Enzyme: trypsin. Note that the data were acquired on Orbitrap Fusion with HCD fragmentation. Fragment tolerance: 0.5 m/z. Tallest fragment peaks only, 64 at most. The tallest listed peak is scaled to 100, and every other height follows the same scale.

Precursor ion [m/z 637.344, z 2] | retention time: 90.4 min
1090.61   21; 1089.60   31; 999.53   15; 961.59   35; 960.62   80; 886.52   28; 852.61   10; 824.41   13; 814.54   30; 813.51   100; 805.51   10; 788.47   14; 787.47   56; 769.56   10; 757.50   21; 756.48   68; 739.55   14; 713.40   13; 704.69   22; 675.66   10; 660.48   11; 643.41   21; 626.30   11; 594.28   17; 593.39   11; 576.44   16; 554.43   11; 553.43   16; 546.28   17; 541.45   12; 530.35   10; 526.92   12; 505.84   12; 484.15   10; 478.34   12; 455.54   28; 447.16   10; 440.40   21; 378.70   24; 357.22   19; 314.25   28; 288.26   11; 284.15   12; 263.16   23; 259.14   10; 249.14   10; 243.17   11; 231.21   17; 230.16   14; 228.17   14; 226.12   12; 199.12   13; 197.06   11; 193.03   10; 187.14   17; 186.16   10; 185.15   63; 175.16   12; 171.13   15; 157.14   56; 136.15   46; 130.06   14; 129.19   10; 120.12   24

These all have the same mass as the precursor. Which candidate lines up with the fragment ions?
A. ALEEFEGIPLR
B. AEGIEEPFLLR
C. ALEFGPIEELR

C. b and y ion matches: 6 for A, 2 for B and 10 for C.

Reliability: high, 99%
Peak annotations:
813.51  y(7)
960.62  y(8)
756.48  y(6)
185.15  b(2)
157.14  a(2)
961.59  y(8) 13C
1089.60  y(9)
814.54  y(7) 13C
314.25  b(3)
120.12  immonium F
1090.61  y(9) 13C
757.50  y(6) 13C
546.28  y(4)
175.16  y(1)
288.26  y(2)